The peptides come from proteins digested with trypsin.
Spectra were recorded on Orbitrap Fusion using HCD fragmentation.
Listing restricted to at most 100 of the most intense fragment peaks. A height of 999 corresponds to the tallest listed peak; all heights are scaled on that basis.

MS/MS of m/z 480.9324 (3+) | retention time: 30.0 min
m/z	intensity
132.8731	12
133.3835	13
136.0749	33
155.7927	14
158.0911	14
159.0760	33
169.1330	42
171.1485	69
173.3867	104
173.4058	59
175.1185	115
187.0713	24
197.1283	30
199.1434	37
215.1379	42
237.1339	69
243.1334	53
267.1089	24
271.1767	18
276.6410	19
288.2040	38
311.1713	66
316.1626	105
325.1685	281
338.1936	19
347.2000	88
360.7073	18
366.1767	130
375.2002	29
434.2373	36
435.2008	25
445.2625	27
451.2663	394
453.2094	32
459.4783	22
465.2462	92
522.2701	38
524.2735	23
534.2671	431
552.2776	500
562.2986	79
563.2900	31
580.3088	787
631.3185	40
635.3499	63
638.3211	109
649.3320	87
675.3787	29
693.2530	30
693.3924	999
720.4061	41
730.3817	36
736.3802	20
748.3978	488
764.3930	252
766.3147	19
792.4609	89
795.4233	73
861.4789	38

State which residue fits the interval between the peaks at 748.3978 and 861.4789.
The distance between the peaks is 113.0811, which fits the residue mass of leucine or isoleucine (L/I), 113.0841.

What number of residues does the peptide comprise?
It has 12 residues.

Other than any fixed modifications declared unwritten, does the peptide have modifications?
None.

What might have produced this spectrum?
1) VHEVSPVIEYLR	secure, 99%

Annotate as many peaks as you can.
ion	m/z
y1	175.1185
y2	288.2040
y3	451.2663
y4	580.3088
y5	693.3924
y5++	347.2000
y6	792.4609
y7++	445.2625
b2	237.1339
b3	366.1767
b4	465.2462
b5	552.2776
b5++	276.6410
b6	649.3320
b6++	325.1685
b7	748.3978
b8	861.4789
y1-NH3	158.0911
y2-NH3	271.1767
y3-NH3	434.2373
y4-H2O	562.2986
y5-H2O	675.3787
y5-H2O++	338.1936
b5-H2O	534.2671
b6-H2O	631.3185
b6-H2O++	316.1626
b7-H2O	730.3817
a7	720.4061
int PV-CO	169.1330
int PV	197.1283
int IE-CO	215.1379
int IE	243.1334
int HE	267.1089
int HEVS	453.2094
immonium Y	136.0749
Looks chimeric with: VVELFEAR, 2+, precursor 481.77. Ions: b2 199.1434, y3 375.2002, y4 522.2701, y5 635.3499, y6 764.3930